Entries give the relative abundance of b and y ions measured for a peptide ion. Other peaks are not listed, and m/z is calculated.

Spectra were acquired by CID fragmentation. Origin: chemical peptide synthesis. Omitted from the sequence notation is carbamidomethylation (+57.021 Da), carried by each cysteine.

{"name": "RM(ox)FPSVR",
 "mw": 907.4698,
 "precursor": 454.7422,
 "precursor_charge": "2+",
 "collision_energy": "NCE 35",
 "peak_list": [[175.119, 834, "y1"], [229.640, 8, "y4^2"], [274.187, 85, "y2"], [274.636, 85, "b4^2"], [304.144, 67, "b2"], [318.152, 18, "b5^2"], [361.219, 80, "y3"], [367.686, 24, "b6^2"], [376.692, 75, "y6^2"], [458.272, 97, "y4"], [548.265, 97, "b4"], [605.341, 266, "y5"], [635.297, 228, "b5"], [734.365, 1000, "b6"], [752.376, 349, "y6"]]}

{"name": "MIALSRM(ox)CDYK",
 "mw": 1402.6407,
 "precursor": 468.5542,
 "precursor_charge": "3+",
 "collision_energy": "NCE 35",
 "peak_list": [[147.113, 11, "y1"], [213.105, 12, "y3^2"], [245.132, 105, "b2"], [293.121, 5, "y4^2"], [310.176, 72, "y2"], [316.169, 29, "b3"], [366.638, 12, "y5^2"], [410.214, 32, "b7^2"], [425.203, 39, "y3"], [429.253, 28, "b4"], [444.689, 63, "y6^2"], [488.205, 53, "y7^2"], [490.230, 4, "b8^2"], [516.285, 11, "b5"], [544.747, 126, "y8^2"], [547.743, 46, "b9^2"], [580.265, 1000, "y9^2"], [585.234, 20, "y4"], [629.275, 32, "b10^2"], [636.807, 222, "y10^2"], [672.386, 2, "b6"], [732.269, 18, "y5"], [819.422, 1, "b7"], [979.452, 2, "b8"]]}

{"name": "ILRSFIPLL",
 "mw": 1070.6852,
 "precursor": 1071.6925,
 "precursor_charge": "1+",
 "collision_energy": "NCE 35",
 "peak_list": [[342.239, 34, "y3"], [383.277, 115, "b3"], [455.323, 30, "y4"], [470.309, 48, "b4"], [602.391, 5, "y5"], [617.377, 107, "b5"], [689.423, 7, "y6"], [730.461, 303, "b6"], [827.514, 33, "b7"], [845.524, 90, "y7"], [940.598, 282, "b8"], [958.608, 1000, "y8"]]}

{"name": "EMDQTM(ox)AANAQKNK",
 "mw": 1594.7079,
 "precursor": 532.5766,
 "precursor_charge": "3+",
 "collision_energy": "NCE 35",
 "peak_list": [[195.129, 8, "y3^2"], [259.158, 18, "y4^2"], [261.090, 12, "b2"], [261.156, 12, "y2"], [294.677, 44, "y5^2"], [351.698, 121, "y6^2"], [376.117, 29, "b3"], [387.217, 53, "y7^2"], [389.251, 11, "y3"], [422.735, 250, "y8^2"], [496.253, 240, "y9^2"], [504.176, 39, "b4"], [517.309, 37, "y4"], [546.777, 1000, "y10^2"], [588.346, 25, "y5"], [605.224, 10, "b5"], [610.806, 215, "y11^2"], [668.287, 865, "b12^2"], [668.320, 865, "y12^2"], [702.389, 8, "y6"], [733.840, 16, "y13^2"], [752.259, 2, "b6"], [773.426, 3, "y7"], [894.333, 3, "b8"], [991.499, 5, "y9"]]}

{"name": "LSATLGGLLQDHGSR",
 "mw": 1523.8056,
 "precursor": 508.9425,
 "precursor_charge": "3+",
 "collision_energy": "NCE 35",
 "peak_list": [[175.119, 5, "y1"], [201.123, 64, "b2"], [228.619, 14, "y4^2"], [262.151, 1, "y2"], [272.160, 8, "b3"], [286.133, 3, "y5^2"], [319.172, 12, "y3"], [350.162, 20, "y6^2"], [373.208, 53, "b4"], [406.704, 39, "y7^2"], [456.231, 19, "y4"], [463.246, 24, "y8^2"], [486.292, 109, "b5"], [491.757, 154, "y9^2"], [520.268, 826, "y10^2"], [543.314, 18, "b6"], [571.258, 16, "y5"], [576.810, 332, "y11^2"], [600.335, 4, "b7"], [627.333, 387, "y12^2"], [662.852, 1000, "y13^2"], [699.317, 25, "y6"], [706.368, 382, "y14^2"], [713.419, 10, "b8"], [812.401, 7, "y7"], [826.503, 3, "b9"], [925.485, 1, "y8"], [954.562, 1, "b10"], [982.506, 1, "y9"], [1039.528, 2, "y10"], [1069.589, 1, "b11"]]}

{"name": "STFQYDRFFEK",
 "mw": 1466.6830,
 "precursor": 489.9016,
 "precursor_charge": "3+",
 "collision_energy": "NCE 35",
 "peak_list": [[147.113, 5, "y1"], [189.087, 62, "b2"], [212.116, 2, "y3^2"], [276.155, 7, "y2"], [285.650, 1, "y4^2"], [336.155, 2, "b3"], [363.700, 15, "y5^2"], [421.214, 18, "y6^2"], [423.224, 6, "y3"], [449.706, 4, "b7^2"], [464.214, 51, "b4"], [502.745, 37, "y7^2"], [523.241, 1, "b8^2"], [566.775, 127, "y8^2"], [570.292, 5, "y4"], [596.775, 3, "b9^2"], [627.277, 2, "b5"], [640.309, 1000, "y9^2"], [661.296, 9, "b10^2"], [690.833, 24, "y10^2"], [726.393, 2, "y5"], [742.304, 1, "b6"], [841.420, 1, "y6"], [898.405, 1, "b7"], [1004.484, 1, "y7"], [1045.474, 1, "b8"], [1192.542, 1, "b9"]]}

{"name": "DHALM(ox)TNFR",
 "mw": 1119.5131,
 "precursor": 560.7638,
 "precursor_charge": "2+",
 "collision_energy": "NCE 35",
 "peak_list": [[175.119, 11, "y1"], [219.111, 2, "b4^2"], [253.093, 618, "b2"], [322.187, 37, "y2"], [324.130, 407, "b3"], [343.152, 1, "b6^2"], [399.202, 2, "y6^2"], [400.174, 1, "b7^2"], [434.721, 6, "y7^2"], [436.230, 54, "y3"], [437.214, 167, "b4"], [473.708, 2, "b8^2"], [503.250, 512, "y8^2"], [537.278, 190, "y4"], [584.250, 82, "b5"], [684.313, 388, "y5"], [685.297, 122, "b6"], [797.397, 597, "y6"], [799.340, 34, "b7"], [868.435, 1000, "y7"], [946.409, 30, "b8"], [1005.493, 1, "y8"]]}

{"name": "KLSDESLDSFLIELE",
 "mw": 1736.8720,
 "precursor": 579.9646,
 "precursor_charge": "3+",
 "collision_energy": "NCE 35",
 "peak_list": [[165.113, 1, "b3^2"], [242.186, 60, "b2"], [261.145, 98, "y2"], [287.148, 25, "b5^2"], [329.218, 22, "b3"], [387.206, 28, "b7^2"], [390.187, 25, "y3"], [444.245, 45, "b4"], [444.719, 45, "b8^2"], [488.235, 289, "b9^2"], [503.271, 32, "y4"], [561.769, 395, "b10^2"], [573.288, 12, "b5"], [616.355, 74, "y5"], [618.311, 92, "b11^2"], [660.320, 50, "b6"], [739.375, 1000, "b13^2"], [763.424, 23, "y6"], [773.404, 66, "b7"], [795.917, 885, "b14^2"], [850.456, 9, "y7"], [888.431, 18, "b8"], [975.463, 27, "b9"], [1122.531, 30, "b10"], [1235.615, 6, "b11"], [1294.641, 5, "y11"], [1348.699, 2, "b12"]]}

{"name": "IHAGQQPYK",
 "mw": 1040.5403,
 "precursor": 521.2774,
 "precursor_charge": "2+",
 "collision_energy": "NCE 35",
 "peak_list": [[147.113, 1, "y1"], [190.108, 12, "b4^2"], [251.150, 430, "b2"], [254.137, 1, "b5^2"], [310.176, 14, "y2"], [318.167, 2, "b6^2"], [322.187, 141, "b3"], [332.177, 1, "y5^2"], [366.693, 6, "b7^2"], [379.209, 9, "b4"], [396.206, 2, "y7^2"], [407.229, 219, "y3"], [448.225, 11, "b8^2"], [464.735, 591, "y8^2"], [507.267, 30, "b5"], [535.287, 11, "y4"], [635.326, 129, "b6"], [663.346, 19, "y5"], [720.367, 229, "y6"], [732.379, 11, "b7"], [791.405, 1000, "y7"], [895.442, 52, "b8"], [928.464, 7, "y8"]]}

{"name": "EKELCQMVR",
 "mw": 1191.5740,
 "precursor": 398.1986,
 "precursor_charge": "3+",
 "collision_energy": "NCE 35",
 "peak_list": [[137.597, 6, "y2^2"], [175.119, 121, "y1"], [194.097, 2, "b3^2"], [203.118, 75, "y3^2"], [250.639, 10, "b4^2"], [258.145, 102, "b2"], [267.147, 386, "y4^2"], [274.187, 643, "y2"], [330.655, 48, "b5^2"], [347.162, 308, "y5^2"], [403.704, 27, "y6^2"], [405.228, 1000, "y3"], [460.204, 25, "b7^2"], [468.225, 64, "y7^2"], [500.271, 120, "b4"], [532.273, 12, "y8^2"], [533.286, 858, "y4"], [660.302, 48, "b5"], [693.317, 7, "y5"], [788.361, 2, "b6"]]}

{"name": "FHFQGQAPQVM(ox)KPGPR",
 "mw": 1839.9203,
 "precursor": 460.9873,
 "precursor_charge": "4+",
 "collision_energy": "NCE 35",
 "peak_list": [[143.071, 2, "b2^2"], [175.119, 4, "y1"], [185.452, 11, "y5^3"], [216.605, 3, "b3^2"], [234.464, 2, "y6^3"], [267.486, 3, "y7^3"], [272.172, 5, "y2"], [277.674, 11, "y5^2"], [280.634, 9, "b4^2"], [285.135, 14, "b2"], [309.145, 18, "b5^2"], [310.173, 1, "y8^3"], [329.193, 4, "y3"], [342.524, 476, "y9^3"], [351.192, 20, "y6^2"], [366.203, 51, "y10^3"], [373.174, 140, "b6^2"], [408.693, 286, "b7^2"], [408.889, 286, "y11^3"], [426.246, 22, "y4"], [427.896, 45, "y12^3"], [432.203, 23, "b3"], [470.582, 6, "y13^3"], [513.282, 1000, "y9^2"], [519.605, 25, "y14^3"], [548.800, 318, "y10^2"], [556.277, 12, "b15^3"], [560.262, 35, "b4"], [565.291, 11, "y15^3"], [570.783, 15, "b10^2"], [612.830, 14, "y11^2"], [617.283, 29, "b5"], [641.340, 30, "y12^2"], [644.301, 3, "b11^2"], [701.376, 2, "y6"], [705.370, 3, "y13^2"], [708.348, 7, "b12^2"], [745.342, 26, "b6"], [756.874, 2, "b13^2"], [778.904, 2, "y14^2"], [785.385, 1, "b14^2"], [800.445, 3, "y7"], [816.379, 69, "b7"], [847.433, 1, "y15^2"], [1025.556, 1, "y9"]]}

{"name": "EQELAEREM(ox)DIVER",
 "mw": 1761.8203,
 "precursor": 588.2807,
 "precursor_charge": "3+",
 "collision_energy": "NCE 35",
 "peak_list": [[175.119, 9, "y1"], [202.119, 1, "y3^2"], [258.108, 21, "b2"], [304.162, 27, "y2"], [316.174, 5, "y5^2"], [387.151, 8, "b3"], [389.692, 27, "y6^2"], [403.230, 168, "y3"], [428.712, 4, "b7^2"], [454.213, 106, "y7^2"], [493.233, 5, "b8^2"], [500.235, 19, "b4"], [516.314, 68, "y4"], [532.264, 540, "y8^2"], [566.751, 38, "b9^2"], [571.272, 36, "b5"], [596.785, 462, "y9^2"], [624.264, 15, "b10^2"], [631.341, 143, "y5"], [632.304, 1000, "y10^2"], [680.806, 12, "b11^2"], [688.846, 390, "y11^2"], [700.315, 6, "b6"], [730.340, 6, "b12^2"], [753.367, 410, "y12^2"], [778.376, 42, "y6"], [794.862, 7, "b13^2"], [817.396, 4, "y13^2"], [856.416, 2, "b7"], [907.419, 37, "y7"], [985.458, 2, "b8"], [1063.520, 1, "y8"], [1247.521, 1, "b10"], [1360.605, 1, "b11"]]}